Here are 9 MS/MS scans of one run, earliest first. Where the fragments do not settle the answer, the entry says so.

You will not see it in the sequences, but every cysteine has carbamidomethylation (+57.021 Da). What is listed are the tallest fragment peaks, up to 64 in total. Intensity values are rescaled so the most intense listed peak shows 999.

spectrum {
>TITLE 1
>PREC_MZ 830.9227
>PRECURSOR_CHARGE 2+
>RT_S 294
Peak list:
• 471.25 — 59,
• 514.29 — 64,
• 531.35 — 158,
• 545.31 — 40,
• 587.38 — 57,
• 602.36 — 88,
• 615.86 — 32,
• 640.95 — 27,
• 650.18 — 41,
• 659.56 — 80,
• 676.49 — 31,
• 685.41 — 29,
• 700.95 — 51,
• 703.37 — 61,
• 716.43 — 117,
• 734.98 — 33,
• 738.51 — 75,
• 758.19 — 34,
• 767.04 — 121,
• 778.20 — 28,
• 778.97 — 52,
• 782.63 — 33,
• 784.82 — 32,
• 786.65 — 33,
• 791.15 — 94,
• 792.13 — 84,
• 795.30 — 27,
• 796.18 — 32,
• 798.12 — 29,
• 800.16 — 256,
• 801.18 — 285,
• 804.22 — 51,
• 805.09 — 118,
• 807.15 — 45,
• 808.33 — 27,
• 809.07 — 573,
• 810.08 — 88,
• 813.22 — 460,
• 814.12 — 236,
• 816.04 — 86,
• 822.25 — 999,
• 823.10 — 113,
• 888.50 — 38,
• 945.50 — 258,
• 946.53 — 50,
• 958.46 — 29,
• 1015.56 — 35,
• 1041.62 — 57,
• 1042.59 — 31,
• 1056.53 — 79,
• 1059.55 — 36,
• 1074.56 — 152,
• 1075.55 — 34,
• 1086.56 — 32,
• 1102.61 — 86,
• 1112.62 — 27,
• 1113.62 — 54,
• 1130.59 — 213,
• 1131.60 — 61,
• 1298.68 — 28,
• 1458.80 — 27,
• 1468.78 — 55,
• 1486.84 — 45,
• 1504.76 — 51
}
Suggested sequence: KGGTSREGGQTAPASTR
Conf.: very strong, 99%
Fragment ions: y5-NH3 at 514.29, y5 at 531.35, b6 at 587.38, y6 at 602.36, y12++ at 615.86, y13++ at 659.56, y7-H2O at 685.41, y7 at 703.37, b7 at 716.43, y15++ at 738.51, y16++ at 767.04, parent-H2O++ at 822.25, y9 at 888.50, y10 at 945.50, y10 13C at 946.53, b10 at 958.46, b11-H2O at 1041.62, y11-H2O at 1056.53, b11 at 1059.55, y11 at 1074.56, y11 13C at 1075.55, a12 at 1102.61, b12-H2O at 1112.62, b12-NH3 at 1113.62, b12 at 1130.59, b12 13C at 1131.60, b14 at 1298.68, b16-H2O at 1468.78, b16 at 1486.84

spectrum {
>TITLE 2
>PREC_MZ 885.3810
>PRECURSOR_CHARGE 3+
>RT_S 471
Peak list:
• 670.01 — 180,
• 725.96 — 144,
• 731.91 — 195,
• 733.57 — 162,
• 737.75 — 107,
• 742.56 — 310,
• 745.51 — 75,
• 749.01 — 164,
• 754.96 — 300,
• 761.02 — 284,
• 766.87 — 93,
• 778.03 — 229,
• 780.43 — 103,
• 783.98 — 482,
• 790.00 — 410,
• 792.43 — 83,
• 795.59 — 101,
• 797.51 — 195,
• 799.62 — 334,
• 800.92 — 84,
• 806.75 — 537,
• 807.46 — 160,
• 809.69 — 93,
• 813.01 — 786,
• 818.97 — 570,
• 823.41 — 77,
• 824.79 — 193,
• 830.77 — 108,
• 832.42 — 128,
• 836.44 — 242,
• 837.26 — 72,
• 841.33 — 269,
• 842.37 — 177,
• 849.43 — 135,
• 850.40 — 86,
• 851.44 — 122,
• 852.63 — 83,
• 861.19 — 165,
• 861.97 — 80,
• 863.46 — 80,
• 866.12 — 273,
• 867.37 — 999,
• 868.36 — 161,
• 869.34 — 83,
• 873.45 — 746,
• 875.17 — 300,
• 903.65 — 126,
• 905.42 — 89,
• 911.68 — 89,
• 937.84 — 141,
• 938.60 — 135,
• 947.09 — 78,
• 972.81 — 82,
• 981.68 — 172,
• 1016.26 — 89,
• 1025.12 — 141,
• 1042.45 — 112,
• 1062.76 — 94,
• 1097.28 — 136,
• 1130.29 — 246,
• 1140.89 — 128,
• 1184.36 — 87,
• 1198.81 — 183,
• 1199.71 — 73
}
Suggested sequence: EQHGSRSGQSSRGEQHGSSSGSSSSY via the M+1 peak
Conf.: strong, 90%
Fragment ions: b14++ at 742.56, y24+++ at 799.62, b15++ at 806.75, b16++ at 875.17, b17++ at 903.65, y10 at 905.42, b18++ at 947.09, y11 at 1042.45, b21++ at 1062.76, y23++ at 1130.29, y24++ at 1198.81

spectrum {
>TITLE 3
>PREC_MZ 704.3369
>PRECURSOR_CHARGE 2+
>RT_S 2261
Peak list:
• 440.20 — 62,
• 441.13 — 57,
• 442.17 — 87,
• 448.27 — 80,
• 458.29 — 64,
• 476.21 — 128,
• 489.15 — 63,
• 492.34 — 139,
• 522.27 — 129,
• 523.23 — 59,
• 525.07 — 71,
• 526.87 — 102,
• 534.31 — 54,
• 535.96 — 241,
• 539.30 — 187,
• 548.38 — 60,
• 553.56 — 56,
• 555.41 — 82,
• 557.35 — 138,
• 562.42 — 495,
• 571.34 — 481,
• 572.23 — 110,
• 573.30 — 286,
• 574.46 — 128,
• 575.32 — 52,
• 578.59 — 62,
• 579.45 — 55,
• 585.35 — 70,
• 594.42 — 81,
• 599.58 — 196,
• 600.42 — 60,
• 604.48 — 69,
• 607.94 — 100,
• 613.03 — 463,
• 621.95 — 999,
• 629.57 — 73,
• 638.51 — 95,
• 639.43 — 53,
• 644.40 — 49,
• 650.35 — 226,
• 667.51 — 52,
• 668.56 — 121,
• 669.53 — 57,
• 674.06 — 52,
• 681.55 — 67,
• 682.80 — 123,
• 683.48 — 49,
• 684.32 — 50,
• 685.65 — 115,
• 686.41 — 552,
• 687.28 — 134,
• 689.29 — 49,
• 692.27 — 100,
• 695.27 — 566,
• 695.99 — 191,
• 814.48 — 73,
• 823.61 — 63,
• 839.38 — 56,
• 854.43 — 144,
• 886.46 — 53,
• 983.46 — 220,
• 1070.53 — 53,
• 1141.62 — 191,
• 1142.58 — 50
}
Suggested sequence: HREVQGFESATF
Conf.: very strong, 99%
Fragment ions: b8++ at 492.34, b4 at 522.27, b4 13C at 523.23, b9++ at 535.96, b10++ at 571.34, b11++ at 621.95, b5 at 650.35, b6-H2O at 689.29, parent-H2O++ at 695.27, b7 at 854.43, y8 at 886.46, b8 at 983.46, b9 at 1070.53, b10 at 1141.62, b10 13C at 1142.58

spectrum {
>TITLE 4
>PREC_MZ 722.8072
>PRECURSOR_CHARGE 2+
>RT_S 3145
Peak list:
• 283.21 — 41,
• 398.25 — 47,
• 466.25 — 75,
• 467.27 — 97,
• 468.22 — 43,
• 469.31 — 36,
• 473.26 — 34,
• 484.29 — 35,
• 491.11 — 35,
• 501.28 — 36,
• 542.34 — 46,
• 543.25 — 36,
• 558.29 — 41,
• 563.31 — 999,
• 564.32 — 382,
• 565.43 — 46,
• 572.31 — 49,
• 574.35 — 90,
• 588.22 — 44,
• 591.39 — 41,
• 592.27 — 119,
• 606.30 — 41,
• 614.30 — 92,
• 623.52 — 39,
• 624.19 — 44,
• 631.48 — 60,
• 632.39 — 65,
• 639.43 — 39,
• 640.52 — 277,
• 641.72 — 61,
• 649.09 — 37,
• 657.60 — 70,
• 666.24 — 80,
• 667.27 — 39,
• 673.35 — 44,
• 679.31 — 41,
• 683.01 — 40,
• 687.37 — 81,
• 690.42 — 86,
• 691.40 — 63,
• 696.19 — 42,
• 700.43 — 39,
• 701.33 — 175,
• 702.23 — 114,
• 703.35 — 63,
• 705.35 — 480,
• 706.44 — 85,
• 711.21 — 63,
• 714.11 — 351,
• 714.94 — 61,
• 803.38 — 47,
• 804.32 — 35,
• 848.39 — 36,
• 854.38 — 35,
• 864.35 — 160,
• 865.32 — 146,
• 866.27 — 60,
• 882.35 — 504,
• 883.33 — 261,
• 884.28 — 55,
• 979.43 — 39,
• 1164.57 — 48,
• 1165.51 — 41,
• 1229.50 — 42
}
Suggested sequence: SQN[Deamidated]CDIYPGKDF
Conf.: strong, 95%
Fragment ions: y4 at 466.25, b4-H2O at 473.26, b4 at 491.11, y5 at 563.31, y5 13C at 564.32, b5-H2O at 588.22, b11++ at 640.52, b6-H2O at 701.33, parent-H2O++ at 714.11, a7 at 854.38, b7-H2O at 864.35, b7 at 882.35, b7 13C at 883.33, b8 at 979.43, b10 at 1164.57, b10 13C at 1165.51, y10 at 1229.50

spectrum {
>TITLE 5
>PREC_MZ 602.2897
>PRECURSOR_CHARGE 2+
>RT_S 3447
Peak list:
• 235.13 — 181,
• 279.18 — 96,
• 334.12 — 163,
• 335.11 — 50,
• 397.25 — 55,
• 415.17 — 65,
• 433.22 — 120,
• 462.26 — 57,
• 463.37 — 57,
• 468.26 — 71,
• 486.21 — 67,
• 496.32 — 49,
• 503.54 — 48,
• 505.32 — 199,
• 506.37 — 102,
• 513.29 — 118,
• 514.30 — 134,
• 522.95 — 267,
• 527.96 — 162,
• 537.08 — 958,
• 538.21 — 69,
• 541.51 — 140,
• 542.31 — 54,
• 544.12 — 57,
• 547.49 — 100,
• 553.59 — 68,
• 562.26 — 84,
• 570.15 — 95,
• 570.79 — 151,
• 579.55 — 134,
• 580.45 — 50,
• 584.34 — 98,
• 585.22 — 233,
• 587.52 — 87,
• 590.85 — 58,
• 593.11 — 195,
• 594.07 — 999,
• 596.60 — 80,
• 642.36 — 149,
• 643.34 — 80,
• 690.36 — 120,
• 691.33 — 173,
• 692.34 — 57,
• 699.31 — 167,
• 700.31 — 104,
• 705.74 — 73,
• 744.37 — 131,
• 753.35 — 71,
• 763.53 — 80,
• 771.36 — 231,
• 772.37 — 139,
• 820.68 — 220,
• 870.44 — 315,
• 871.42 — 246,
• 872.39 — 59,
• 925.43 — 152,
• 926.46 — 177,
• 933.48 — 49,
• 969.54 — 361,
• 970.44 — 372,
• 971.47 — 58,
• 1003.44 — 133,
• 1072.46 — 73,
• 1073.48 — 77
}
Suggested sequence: SM[Oxidation]VVEHPEFL
Conf.: very strong, 99%
Fragment ions: b2 at 235.13, y2 at 279.18, b3 at 334.12, b4-H2O at 415.17, b4 at 433.22, y4 at 505.32, b9++ at 537.08, b5 at 562.26, y5 at 642.36, y5 13C at 643.34, b6 at 699.31, y6-H2O at 753.35, y6 at 771.36, y6 13C at 772.37, y7 at 870.44, b8 at 925.43, y8 at 969.54, b9 at 1072.46

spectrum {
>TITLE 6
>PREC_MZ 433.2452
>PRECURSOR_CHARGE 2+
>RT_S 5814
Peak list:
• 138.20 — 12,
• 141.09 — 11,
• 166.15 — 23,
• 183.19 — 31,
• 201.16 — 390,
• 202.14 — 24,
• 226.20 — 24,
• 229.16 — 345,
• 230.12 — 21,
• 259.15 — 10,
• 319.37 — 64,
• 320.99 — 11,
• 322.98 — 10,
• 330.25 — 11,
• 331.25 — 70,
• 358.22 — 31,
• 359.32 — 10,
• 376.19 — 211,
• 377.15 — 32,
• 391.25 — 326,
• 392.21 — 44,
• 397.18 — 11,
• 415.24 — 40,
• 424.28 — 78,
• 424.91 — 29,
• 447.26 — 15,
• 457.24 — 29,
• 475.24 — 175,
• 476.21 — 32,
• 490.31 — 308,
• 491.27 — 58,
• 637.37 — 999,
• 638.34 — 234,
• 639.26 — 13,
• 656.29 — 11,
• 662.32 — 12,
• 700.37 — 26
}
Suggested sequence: DLFVPKF
Conf.: very strong, 99%
Fragment ions: y1 at 166.15, a2 at 201.16, b2 at 229.16, y5++ at 319.37, b3-H2O at 358.22, b3-H2O 13C at 359.32, b3 at 376.19, b3 13C at 377.15, y3 at 391.25, y3 13C at 392.21, parent-H2O++ at 424.28, b4-H2O at 457.24, b4 at 475.24, b4 13C at 476.21, y4 at 490.31, y4 13C at 491.27, y5 at 637.37, y5 13C at 638.34, b6 at 700.37

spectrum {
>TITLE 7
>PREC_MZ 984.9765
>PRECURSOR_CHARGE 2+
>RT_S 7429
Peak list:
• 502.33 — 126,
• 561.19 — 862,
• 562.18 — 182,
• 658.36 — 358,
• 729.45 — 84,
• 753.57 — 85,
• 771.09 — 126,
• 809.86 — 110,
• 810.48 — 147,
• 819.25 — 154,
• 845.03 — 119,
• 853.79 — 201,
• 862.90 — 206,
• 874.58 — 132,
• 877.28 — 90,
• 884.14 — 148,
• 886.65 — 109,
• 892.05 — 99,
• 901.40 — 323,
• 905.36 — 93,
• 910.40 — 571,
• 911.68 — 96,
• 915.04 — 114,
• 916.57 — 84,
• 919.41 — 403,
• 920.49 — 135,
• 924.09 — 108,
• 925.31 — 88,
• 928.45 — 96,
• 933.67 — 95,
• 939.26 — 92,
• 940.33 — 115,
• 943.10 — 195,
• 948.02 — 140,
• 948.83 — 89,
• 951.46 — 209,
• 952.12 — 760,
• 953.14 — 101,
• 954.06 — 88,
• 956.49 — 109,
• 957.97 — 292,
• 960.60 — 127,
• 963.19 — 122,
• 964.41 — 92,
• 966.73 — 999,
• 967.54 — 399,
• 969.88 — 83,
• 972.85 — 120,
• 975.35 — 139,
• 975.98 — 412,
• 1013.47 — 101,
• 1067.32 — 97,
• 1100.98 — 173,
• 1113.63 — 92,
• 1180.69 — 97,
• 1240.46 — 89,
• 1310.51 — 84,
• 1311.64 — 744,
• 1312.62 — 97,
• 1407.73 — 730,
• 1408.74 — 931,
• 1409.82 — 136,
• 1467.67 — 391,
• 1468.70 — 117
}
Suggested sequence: SAESPDAPEENIAGVGAEIL
Conf.: moderate, 80%
Fragment ions: y5 at 502.33, y7 or b7 at 658.36, y8 at 729.45, y10 at 956.49, parent-H2O++ at 975.98, b10 at 1013.47, b12 at 1240.46, y13 at 1311.64, y13 13C at 1312.62, b15 at 1467.67, b15 13C at 1468.70

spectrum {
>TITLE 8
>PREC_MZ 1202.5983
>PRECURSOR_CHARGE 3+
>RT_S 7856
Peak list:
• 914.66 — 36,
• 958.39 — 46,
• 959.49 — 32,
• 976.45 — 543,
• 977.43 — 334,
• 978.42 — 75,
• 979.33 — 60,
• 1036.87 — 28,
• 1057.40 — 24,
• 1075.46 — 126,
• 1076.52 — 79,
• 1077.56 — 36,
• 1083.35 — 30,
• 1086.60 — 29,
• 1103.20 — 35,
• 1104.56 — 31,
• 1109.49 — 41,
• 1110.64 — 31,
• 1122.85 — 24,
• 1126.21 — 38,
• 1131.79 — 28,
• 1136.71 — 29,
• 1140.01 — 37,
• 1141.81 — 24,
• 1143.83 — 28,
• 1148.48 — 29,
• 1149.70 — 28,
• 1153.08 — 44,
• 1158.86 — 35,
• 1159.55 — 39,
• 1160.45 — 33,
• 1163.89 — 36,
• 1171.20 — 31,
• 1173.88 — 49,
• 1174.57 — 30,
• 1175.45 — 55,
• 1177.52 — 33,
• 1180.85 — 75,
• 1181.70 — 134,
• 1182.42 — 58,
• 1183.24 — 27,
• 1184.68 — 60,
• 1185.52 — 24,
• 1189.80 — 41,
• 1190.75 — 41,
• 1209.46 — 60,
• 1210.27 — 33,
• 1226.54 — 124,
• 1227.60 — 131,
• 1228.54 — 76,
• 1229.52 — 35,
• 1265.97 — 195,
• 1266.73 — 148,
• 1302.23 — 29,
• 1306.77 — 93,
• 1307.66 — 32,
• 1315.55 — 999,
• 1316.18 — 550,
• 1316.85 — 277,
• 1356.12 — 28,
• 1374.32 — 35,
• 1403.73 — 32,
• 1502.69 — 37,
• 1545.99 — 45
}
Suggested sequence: VIKVSDINDNEPKFLDEPYEAIVPEM[Oxidation]SPEGTL via the M+1 peak
Conf.: very weak, 35%
Competing matches: VIKVSDINDN[Deamidated]EPKFLDEPYEAIVPEM[Oxidation]SPEGTL (very weak, 25%); VIKVSDIN[Deamidated]DNEPKFLDEPYEAIVPEM[Oxidation]SPEGTL (very weak, 25%)
A deamidated peptide is hard to tell from a heavier isotope of the unmodified one.
Fragment ions (first sequence): y9 at 976.45, y9 13C at 977.43, y10 at 1075.46, y10 13C at 1076.52, b11 at 1227.60, b11 13C at 1228.54, b22++ at 1265.97, b23++ at 1315.55

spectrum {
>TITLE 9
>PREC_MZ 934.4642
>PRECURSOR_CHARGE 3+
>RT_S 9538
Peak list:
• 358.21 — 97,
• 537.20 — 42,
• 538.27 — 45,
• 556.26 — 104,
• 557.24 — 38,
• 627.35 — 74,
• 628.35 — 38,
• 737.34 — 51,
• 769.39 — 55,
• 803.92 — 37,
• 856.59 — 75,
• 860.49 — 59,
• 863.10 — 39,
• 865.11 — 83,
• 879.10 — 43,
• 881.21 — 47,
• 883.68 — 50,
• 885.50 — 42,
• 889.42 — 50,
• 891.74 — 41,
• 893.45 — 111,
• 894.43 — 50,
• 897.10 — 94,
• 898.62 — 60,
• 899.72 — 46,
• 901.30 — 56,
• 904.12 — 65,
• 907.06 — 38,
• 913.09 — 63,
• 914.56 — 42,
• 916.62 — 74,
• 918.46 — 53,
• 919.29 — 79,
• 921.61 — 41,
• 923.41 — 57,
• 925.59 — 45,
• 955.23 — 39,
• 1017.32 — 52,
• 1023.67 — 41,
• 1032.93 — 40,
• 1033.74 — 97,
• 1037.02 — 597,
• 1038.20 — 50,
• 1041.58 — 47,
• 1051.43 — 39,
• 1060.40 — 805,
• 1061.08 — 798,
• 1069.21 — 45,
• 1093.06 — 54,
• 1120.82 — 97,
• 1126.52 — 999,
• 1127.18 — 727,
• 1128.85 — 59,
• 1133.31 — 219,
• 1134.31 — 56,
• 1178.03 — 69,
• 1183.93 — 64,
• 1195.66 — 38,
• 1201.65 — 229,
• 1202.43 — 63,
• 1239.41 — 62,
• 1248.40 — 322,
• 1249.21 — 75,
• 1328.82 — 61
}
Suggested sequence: SQIQAQISALEEQLQQIRAETECQ
Conf.: moderate, 75%
Fragment ions: y4 at 537.20, y6 at 737.34, b7 at 769.39, b8 at 856.59, y7 at 893.45, y7 13C at 894.43, b16++ at 898.62, b20++ at 1133.31, b22++ at 1248.40

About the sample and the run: Sample from Homo sapiens. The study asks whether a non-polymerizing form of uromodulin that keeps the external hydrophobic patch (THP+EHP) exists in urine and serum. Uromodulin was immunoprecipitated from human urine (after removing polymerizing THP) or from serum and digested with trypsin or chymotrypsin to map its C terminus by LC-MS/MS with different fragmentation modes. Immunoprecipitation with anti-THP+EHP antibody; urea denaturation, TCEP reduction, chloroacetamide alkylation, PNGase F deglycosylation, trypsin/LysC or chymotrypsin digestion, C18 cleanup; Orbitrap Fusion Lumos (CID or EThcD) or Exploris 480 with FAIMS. Conditions of this sample: method: Orbitrap Fusion Lumos, chymotrypsin digest, CID. Digestion of the proteins employed chymotrypsin. Fragmented by CID. The fragment scans are low resolution (about ±0.5 m/z).